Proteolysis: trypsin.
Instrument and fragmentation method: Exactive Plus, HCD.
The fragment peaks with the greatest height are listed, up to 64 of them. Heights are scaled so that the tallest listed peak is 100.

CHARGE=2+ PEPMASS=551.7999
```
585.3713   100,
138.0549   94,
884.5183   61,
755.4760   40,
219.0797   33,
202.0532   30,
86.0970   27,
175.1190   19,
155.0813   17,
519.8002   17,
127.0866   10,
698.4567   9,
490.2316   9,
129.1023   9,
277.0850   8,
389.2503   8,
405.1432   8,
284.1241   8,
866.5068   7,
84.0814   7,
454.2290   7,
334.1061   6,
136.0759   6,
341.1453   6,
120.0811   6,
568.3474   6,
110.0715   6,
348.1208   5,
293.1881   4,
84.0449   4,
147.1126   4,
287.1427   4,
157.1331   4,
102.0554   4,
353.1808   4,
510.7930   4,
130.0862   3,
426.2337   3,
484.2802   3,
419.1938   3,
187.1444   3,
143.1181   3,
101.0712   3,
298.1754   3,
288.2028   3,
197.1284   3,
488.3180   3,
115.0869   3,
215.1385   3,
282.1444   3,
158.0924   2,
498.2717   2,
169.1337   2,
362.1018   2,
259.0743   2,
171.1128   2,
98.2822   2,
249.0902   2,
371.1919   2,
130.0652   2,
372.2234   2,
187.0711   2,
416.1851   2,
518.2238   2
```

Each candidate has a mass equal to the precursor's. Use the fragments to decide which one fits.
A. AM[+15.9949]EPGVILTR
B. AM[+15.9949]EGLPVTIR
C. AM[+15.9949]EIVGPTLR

Candidate B: AM[+15.9949]EGLPVTIR. Matched b and y fragment ions: 6 for A, 13 for B and 7 for C.

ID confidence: 0.99
Peak labels:
| m/z | ion |
|---|---|
| 84.04 | immonium E-H2O |
| 86.10 | immonium L/I |
| 102.06 | immonium E |
| 143.12 | int. GL-CO |
| 155.08 | b2-CH4SO |
| 158.09 | y1-NH3 |
| 169.13 | int. PV-CO |
| 171.11 | int. GL |
| 175.12 | y1 |
| 187.07 | int. EG |
| 187.14 | int. TI-CO |
| 197.13 | int. PV |
| 215.14 | int. TI |
| 219.08 | b2 |
| 249.09 | int. M[+15.9949]E-CO |
| 259.07 | int. M[+15.9949]E-H2O |
| 277.09 | int. M[+15.9949]E |
| 284.12 | b3-CH4SO |
| 288.20 | y2 |
| 293.19 | y5^2 |
| 298.18 | int. PVT |
| 334.11 | int. M[+15.9949]EG |
| 341.15 | b4-CH4SO |
| 348.12 | b3 |
| 372.22 | y3-NH3 |
| 389.25 | y3 |
| 405.14 | b4 |
| 454.23 | b5-CH4SO |
| 488.32 | y4 |
| 490.23 | a5 |
| 518.22 | b5 |
| 519.80 | p-CH4SO^2 |
| 568.35 | y5-NH3 |
| 585.37 | y5 |
| 698.46 | y6 |
| 755.48 | y7 |
| 866.51 | y8-H2O |
| 884.52 | y8 |